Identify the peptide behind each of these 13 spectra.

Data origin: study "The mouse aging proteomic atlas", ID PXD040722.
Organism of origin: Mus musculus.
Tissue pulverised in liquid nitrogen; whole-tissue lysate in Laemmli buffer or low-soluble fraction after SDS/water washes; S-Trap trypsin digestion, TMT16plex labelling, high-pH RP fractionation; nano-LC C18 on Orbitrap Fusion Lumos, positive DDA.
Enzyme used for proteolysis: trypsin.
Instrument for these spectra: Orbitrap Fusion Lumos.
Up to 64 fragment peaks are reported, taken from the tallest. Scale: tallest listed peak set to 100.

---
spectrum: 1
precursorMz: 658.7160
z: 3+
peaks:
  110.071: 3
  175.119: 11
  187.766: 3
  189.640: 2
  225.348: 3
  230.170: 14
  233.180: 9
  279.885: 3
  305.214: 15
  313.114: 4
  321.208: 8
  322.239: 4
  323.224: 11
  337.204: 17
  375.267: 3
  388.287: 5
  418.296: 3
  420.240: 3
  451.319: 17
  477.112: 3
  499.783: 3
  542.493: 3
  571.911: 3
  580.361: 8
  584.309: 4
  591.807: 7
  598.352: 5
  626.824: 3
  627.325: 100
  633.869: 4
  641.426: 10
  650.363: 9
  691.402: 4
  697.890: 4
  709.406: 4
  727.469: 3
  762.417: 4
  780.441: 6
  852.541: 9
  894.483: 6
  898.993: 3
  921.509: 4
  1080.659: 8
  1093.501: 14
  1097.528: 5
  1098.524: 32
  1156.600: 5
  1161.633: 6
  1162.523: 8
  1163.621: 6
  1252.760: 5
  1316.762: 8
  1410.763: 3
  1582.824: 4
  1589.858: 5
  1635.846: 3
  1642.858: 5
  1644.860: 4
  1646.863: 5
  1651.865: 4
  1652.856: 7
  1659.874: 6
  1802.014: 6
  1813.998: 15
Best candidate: (+304.21)-K(+304.21)DLDNAEEK(+304.21)
Est. probability: 0.90
Lower-ranked matches: -
Mass error: +0.5 ppm | Bonds covered: 6 of 8 | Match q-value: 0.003
Ions assigned: y(1) 451.319; y(2) 580.361; y(3) 709.406; y(4) 780.441; y(5) 894.483; b(2) 852.541; b(4) 1080.659; b(7)^2+ 697.890; b(8)^2+ 762.417; intact tag 305.214

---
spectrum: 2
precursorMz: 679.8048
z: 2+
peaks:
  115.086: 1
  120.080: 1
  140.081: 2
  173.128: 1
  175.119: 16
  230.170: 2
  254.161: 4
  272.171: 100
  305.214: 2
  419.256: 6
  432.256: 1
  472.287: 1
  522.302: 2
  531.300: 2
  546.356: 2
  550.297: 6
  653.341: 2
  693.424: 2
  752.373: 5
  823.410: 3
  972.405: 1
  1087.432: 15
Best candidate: [+304.2071]-NMMAAC[+45.9877]DPR
Est. probability: 0.90
Lower-ranked matches: -
Ions assigned: y(1) 175.119; y(2) 272.171; b(1) 419.256; b(2) 550.297; b(4) 752.373; b(5) 823.410; b(6) 972.405; b(7) 1087.432; y(2)-18 254.161; a(2) 522.302; a(3) 653.341; intact tag 305.214

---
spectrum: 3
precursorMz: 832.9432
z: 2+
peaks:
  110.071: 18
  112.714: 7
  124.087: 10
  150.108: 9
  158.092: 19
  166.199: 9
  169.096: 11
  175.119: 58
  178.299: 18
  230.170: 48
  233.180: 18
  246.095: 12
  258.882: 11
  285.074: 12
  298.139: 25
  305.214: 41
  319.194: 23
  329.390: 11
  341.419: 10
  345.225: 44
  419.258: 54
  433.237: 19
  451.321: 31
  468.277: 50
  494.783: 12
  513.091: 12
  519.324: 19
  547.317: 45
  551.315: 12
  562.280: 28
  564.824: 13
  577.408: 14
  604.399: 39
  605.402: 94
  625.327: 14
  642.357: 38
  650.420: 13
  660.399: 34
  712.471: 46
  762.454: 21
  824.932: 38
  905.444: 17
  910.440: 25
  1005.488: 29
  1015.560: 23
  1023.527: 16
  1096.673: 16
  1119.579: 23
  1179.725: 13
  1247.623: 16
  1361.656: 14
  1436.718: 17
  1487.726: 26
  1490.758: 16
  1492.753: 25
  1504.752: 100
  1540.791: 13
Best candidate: [+304.2071]-NQITC[+45.9877]LPAEIGR
Est. probability: 0.90
Lower-ranked matches: -
Ions assigned: y(1) 175.119; y(3) 345.225; y(6) 642.357; y(9) 1005.488; b(1) 419.258; b(2) 547.317; b(3) 660.399; b(5) 910.440; b(6) 1023.527; b(11) 1490.758; y(1)-17 158.092; y(6)-17 625.327; a(2) 519.324; internal PAE 298.139; intact tag 305.214

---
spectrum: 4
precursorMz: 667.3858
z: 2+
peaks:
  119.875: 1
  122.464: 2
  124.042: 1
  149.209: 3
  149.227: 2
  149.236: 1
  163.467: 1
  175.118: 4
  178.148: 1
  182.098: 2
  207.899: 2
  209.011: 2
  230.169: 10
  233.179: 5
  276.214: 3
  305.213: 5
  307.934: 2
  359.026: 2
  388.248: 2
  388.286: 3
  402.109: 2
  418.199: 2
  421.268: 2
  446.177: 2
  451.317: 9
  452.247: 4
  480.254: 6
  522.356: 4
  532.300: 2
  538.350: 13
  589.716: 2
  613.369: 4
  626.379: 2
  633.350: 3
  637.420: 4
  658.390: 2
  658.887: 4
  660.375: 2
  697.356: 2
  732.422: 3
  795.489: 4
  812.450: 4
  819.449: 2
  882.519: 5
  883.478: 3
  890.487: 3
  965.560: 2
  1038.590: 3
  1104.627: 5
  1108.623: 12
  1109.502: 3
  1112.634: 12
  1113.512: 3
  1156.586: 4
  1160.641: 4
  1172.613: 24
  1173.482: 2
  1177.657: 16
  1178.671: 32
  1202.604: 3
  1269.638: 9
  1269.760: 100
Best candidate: (+304.21)-M(+15.99)SGTVSK(+304.21)
Est. probability: 0.90
Lower-ranked matches: -
Mass error: +0.2 ppm | Bonds covered: 5 of 6 | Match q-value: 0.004
Ions assigned: y(1) 451.317; y(2) 538.350; y(3) 637.420; y(5) 795.489; y(6) 882.519; b(1) 452.247; b(4) 697.356; b(3)-64 532.300; b(4)-64 633.350; b(5)-64 732.422; b(6)-64 819.449; intact tag 305.213

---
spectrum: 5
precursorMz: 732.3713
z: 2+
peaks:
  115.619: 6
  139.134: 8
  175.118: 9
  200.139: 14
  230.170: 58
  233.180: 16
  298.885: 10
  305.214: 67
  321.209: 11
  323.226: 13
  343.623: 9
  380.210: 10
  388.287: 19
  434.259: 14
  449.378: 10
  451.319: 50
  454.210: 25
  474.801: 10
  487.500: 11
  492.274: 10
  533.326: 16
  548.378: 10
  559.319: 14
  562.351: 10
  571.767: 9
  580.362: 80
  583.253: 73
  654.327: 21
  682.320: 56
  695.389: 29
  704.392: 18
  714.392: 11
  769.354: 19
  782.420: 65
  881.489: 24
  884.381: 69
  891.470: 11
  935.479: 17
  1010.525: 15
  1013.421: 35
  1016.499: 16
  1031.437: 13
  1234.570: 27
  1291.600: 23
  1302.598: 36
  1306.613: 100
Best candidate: [+304.2071]-C[+45.9877]EVSDEK[+304.2071]
Est. probability: 0.90
Lower-ranked matches: -
Ions assigned: y(1) 451.319; y(2) 580.362; y(3) 695.389; y(4) 782.420; y(5) 881.489; y(6) 1010.525; b(1) 454.210; b(2) 583.253; b(3) 682.320; b(4) 769.354; b(5) 884.381; b(6) 1013.421; y(2)-18 562.351; a(3) 654.327; intact tag 305.214

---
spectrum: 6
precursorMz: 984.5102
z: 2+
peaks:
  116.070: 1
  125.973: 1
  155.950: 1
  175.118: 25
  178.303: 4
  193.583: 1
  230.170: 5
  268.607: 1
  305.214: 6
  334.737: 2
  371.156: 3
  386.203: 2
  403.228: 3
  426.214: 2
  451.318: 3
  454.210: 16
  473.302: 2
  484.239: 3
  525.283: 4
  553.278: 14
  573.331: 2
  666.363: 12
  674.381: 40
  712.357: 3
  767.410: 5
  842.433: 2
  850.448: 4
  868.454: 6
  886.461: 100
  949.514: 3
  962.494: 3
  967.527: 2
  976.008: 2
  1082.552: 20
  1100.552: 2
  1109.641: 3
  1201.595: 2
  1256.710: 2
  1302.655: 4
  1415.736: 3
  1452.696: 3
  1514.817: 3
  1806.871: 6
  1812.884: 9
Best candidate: [+304.2071]-C[+45.9877]VLTTVDPDTGIIDR
Est. probability: 0.90
Lower-ranked matches: -
Ions assigned: y(1) 175.118; y(3) 403.228; y(5) 573.331; y(6) 674.381; y(8) 886.461; y(10) 1100.552; y(11) 1201.595; y(12) 1302.655; y(13) 1415.736; y(14) 1514.817; b(1) 454.210; b(2) 553.278; b(3) 666.363; b(4) 767.410; b(5) 868.454; b(6) 967.527; b(7) 1082.552; b(11) 1452.696; y(3)-17 386.203; b(5)-18 850.448; b(6)-18 949.514; a(1) 426.214; a(2) 525.283; internal PDTG 371.156; internal PDTGI 484.239; intact tag 305.214

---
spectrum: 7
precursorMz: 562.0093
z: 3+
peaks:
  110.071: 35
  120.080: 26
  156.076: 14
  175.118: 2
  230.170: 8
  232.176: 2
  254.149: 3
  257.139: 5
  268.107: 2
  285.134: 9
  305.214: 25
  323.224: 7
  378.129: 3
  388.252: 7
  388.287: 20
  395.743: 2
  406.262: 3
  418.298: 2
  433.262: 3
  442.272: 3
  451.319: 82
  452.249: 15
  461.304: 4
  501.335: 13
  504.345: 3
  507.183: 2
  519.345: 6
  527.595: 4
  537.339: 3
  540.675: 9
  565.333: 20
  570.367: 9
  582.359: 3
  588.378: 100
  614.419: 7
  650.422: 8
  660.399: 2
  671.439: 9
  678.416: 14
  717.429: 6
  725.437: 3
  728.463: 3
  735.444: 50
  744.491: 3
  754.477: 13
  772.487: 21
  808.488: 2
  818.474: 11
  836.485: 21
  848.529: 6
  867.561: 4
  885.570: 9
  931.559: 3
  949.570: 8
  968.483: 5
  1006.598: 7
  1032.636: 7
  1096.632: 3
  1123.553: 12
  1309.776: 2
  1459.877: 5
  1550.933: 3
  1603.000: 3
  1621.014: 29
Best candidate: (+304.21)-M(+15.99)LIGTIFHK(+304.21)
Est. probability: 0.99
Lower-ranked matches: -
Mass error: +1.3 ppm | Bonds covered: 8 of 8 | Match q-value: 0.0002
Ions assigned: y(1) 451.319; y(2) 588.378; y(4) 848.529; y(6) 1006.598; b(1) 452.249; b(2) 565.333; b(3) 678.416; b(4) 735.444; b(5) 836.485; b(6) 949.570; b(7) 1096.632; y(2)-18 570.367; b(2)-64 501.335; b(3)-64 614.419; b(4)-64 671.439; b(4)-18 717.429; b(5)-64 772.487; b(5)-18 818.474; b(6)-64 885.570; b(6)-18 931.559; b(7)-64 1032.636; a(2) 537.339; a(3) 650.422; a(5) 808.488; parent-64^3+ 540.675; internal FH-28 257.139; internal FH 285.134; H immonium 110.071; F immonium 120.080; intact tag 305.214

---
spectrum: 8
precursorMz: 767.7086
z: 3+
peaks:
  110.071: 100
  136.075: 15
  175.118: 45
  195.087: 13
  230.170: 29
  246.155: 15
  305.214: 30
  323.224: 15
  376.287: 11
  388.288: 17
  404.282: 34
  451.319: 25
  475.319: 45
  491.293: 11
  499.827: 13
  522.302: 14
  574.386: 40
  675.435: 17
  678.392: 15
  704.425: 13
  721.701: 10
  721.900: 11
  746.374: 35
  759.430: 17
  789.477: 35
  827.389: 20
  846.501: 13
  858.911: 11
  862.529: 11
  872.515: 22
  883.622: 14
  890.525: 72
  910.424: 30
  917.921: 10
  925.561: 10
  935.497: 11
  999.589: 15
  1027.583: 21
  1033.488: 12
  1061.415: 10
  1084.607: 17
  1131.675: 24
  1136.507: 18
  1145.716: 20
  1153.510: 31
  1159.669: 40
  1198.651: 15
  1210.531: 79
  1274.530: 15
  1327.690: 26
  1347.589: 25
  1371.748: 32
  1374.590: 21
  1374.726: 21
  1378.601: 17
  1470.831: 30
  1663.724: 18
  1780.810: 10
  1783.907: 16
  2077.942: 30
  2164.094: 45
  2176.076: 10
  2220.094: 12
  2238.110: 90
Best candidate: [+304.2071]-VAVTGGTHGNEM[+15.9949]C[+45.9877]GVYLAR
Est. probability: 0.90
Lower-ranked matches: -
Ions assigned: y(1) 175.118; y(2) 246.155; y(4) 522.302; y(6) 678.392; y(7) 827.389; y(11) 1274.530; b(1) 404.282; b(2) 475.319; b(3) 574.386; b(4) 675.435; b(6) 789.477; b(7) 890.525; b(8) 1027.583; b(9) 1084.607; b(10) 1198.651; b(11) 1327.690; y(8)-64 910.424; y(10)-64 1153.510; y(11)-64 1210.531; y(12)-64 1347.589; b(7)-18 872.515; b(14)-17 1663.724; a(1) 376.287; a(7) 862.529; a(8) 999.589; parent-64^3+ 746.374; H immonium 110.071; Y immonium 136.075; intact tag 305.214

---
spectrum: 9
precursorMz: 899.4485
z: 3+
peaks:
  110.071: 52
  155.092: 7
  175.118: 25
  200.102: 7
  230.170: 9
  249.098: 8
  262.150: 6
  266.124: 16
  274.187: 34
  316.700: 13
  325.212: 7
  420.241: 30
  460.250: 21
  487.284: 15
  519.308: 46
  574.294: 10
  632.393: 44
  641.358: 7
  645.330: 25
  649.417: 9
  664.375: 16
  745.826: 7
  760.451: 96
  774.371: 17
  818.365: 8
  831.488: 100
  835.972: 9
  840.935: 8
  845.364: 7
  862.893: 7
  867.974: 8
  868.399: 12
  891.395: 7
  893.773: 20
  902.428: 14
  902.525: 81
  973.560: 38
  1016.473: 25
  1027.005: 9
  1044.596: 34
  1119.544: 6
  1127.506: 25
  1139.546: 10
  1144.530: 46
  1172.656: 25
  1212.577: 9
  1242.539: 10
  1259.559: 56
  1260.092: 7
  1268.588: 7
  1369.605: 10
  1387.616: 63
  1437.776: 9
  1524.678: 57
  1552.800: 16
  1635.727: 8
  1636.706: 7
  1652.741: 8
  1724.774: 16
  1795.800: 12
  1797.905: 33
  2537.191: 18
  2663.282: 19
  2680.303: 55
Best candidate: (+304.21)-DVLQAAAAQHQDQNQEANGEVR
Est. probability: 0.99
Lower-ranked matches: -
Mass error: +0.1 ppm | Bonds covered: 20 of 21 | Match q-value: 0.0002
Ions assigned: y(1) 175.118; y(2) 274.187; y(4) 460.250; y(5) 574.294; y(6) 645.330; y(7) 774.371; y(8) 902.428; y(9) 1016.473; y(10) 1144.530; y(11) 1259.559; y(12) 1387.616; y(13) 1524.678; y(14) 1652.741; b(1) 420.241; b(2) 519.308; b(3) 632.393; b(4) 760.451; b(5) 831.488; b(6) 902.525; b(7) 973.560; b(8) 1044.596; b(9) 1172.656; b(11) 1437.776; b(12) 1552.800; b(13)^2+ 840.935; y(10)-17 1127.506; y(11)-17 1242.539; y(12)-18 1369.605; y(14)-17^2+ 818.365; parent-17^3+ 893.773; internal QA 200.102; internal QH 266.124; H immonium 110.071

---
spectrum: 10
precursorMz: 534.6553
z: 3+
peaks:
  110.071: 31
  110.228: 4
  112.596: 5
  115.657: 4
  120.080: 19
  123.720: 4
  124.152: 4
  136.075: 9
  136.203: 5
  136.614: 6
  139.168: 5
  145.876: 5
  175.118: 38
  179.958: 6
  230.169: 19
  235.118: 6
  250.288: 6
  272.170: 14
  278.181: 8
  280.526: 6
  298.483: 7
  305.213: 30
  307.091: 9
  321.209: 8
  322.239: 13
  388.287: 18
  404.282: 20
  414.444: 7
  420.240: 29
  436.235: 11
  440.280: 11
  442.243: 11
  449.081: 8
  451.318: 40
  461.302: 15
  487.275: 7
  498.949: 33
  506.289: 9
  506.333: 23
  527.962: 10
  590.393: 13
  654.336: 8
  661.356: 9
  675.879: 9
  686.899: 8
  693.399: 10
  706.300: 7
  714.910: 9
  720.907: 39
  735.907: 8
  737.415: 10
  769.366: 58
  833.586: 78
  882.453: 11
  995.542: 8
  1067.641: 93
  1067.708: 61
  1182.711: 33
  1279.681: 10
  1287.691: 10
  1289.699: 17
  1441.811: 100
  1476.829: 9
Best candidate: (+304.21)-DSFDIIK(+304.21)R
Est. probability: 0.95
Lower-ranked matches: -
Mass error: +0.4 ppm | Bonds covered: 6 of 7 | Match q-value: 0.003
Ions assigned: y(1) 175.118; y(4) 833.586; y(7) 1182.711; b(1) 420.240; b(3) 654.336; b(4) 769.366; b(5) 882.453; b(6) 995.542; y(2)-17 590.393; F immonium 120.080; intact tag 305.213

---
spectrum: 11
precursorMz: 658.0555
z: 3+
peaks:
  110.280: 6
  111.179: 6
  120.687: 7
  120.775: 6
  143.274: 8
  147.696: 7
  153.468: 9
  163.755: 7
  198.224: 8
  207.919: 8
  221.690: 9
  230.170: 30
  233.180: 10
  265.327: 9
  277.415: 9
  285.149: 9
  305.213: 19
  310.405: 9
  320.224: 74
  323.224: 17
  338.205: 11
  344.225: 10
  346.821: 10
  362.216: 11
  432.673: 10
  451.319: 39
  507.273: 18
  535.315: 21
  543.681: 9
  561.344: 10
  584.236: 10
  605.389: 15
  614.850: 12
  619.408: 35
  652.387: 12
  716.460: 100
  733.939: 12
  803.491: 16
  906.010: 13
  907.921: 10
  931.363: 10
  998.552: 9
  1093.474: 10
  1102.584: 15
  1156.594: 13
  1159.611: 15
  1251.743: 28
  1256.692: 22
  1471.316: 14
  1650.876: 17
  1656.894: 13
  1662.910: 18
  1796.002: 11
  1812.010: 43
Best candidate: (+304.21)-SDK(+304.21)ETSPPAK(+304.21)
Est. probability: 0.98
Lower-ranked matches: -
Mass error: -0.6 ppm | Bonds covered: 5 of 9 | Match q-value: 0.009
Ions assigned: y(1) 451.319; y(3) 619.408; y(4) 716.460; y(5) 803.491; b(2) 507.273; b(6) 1256.692; intact tag 305.213

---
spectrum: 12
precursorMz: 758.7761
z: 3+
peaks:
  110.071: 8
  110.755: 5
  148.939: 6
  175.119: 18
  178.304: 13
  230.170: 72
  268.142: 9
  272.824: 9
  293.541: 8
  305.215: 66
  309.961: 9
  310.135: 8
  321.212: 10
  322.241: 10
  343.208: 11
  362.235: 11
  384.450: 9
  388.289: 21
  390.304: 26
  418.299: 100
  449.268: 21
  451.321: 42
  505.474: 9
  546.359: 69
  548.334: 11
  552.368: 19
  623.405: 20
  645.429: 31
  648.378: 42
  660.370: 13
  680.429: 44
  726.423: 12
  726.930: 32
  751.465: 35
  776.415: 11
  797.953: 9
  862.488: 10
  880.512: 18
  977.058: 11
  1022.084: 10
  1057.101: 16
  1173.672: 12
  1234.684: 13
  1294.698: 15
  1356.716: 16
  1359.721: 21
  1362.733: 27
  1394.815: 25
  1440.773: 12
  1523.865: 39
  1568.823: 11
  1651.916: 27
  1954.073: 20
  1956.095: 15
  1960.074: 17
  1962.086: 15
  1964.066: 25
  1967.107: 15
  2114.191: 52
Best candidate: (+304.21)-GSVK(+304.21)GEEVEAGATK(+304.21)
Est. probability: 0.99
Lower-ranked matches: -
Mass error: +0.7 ppm | Bonds covered: 10 of 13 | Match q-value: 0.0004
Ions assigned: y(1) 451.321; y(2) 552.368; y(3) 623.405; y(4) 680.429; y(5) 751.465; y(6) 880.512; b(1) 362.235; b(2) 449.268; b(3) 548.334; b(7)^2+ 648.378; b(8) 1394.815; b(9) 1523.865; b(10)^2+ 797.953; b(11) 1651.916; intact tag 305.215

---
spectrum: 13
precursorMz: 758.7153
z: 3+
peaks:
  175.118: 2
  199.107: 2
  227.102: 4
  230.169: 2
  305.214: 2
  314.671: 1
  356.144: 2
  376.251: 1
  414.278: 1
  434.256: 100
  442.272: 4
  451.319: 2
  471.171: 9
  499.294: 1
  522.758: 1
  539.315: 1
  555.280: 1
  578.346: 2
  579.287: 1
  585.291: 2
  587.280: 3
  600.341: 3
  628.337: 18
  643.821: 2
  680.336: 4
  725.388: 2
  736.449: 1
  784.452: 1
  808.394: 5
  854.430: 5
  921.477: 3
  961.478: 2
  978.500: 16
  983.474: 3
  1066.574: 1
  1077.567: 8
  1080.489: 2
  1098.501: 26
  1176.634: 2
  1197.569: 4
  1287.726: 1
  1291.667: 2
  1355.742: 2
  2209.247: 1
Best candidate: (+304.21)-HGEPEEDVVGLQTFQER
Est. probability: 0.99
Lower-ranked matches: -
Mass error: -0.4 ppm | Bonds covered: 14 of 16 | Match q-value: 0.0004
Ions assigned: y(1) 175.118; y(4) 579.287; y(5) 680.336; y(6) 808.394; y(7) 921.477; y(8) 978.500; y(9) 1077.567; y(10) 1176.634; y(11) 1291.667; b(1) 442.272; b(2) 499.294; b(3) 628.337; b(3)^2+ 314.671; b(4) 725.388; b(5) 854.430; b(6) 983.474; b(7) 1098.501; b(8) 1197.569; y(8)-17 961.478; b(7)-18 1080.489; a(1) 414.278; a(3) 600.341; internal EP-28 199.107; internal EP 227.102; internal EPE 356.144; internal PEED 471.171; intact tag 305.214